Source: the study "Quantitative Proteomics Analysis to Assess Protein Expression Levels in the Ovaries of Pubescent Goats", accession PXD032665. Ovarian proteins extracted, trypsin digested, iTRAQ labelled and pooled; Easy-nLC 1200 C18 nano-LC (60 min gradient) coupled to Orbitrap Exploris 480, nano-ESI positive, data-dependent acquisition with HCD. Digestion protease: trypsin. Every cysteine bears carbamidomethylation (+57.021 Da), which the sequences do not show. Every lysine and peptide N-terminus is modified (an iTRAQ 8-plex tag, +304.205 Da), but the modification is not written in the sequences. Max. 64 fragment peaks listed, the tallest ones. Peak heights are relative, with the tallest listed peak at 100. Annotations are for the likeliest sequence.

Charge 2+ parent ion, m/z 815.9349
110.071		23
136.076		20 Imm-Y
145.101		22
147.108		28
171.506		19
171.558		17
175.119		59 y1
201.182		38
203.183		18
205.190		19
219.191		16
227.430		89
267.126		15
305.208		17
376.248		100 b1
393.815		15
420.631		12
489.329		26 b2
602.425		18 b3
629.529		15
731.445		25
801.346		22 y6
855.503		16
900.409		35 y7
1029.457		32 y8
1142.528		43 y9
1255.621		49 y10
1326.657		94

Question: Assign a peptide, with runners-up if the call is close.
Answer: ALLEVYNMMSR [0.99]